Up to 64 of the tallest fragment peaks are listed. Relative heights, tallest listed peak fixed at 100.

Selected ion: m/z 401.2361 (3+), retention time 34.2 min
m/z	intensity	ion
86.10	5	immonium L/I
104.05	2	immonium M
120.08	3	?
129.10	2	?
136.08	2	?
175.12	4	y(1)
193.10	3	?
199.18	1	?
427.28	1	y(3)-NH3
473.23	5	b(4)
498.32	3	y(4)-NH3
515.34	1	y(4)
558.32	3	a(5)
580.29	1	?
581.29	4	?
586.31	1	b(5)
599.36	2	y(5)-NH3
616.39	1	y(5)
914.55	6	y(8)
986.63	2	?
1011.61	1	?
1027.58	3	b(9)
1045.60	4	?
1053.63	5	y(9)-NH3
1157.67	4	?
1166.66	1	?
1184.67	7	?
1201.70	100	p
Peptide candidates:
- MRANITAIRR (prob. 99%)
Molecular formula: C49H92N20O13S
Calculated mass: 1200.6873 Da
Precursor mass error: -0.7 ppm
Explained intensity: 80%
Bond coverage: 5 of 9
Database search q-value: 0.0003
From protein: T-complex protein 1 subunit gamma (CCT3, P49368)
Residues: 305-314
Taxon: Homo sapiens
Neutral mass: 1200.686 Da
Order not shown by the fragments: M1-R2, A3-N4, A7-R9

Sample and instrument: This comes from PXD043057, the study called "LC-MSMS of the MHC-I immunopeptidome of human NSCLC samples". Source species: Homo sapiens. Recorded for this sample: material: lung tumor tissue; clinical group: non-small cell lung carcinoma; extract: MHC class I immunoprecipitation (W6/32), eluted peptides. Protease digestion: not performed. The data come from orbitrap.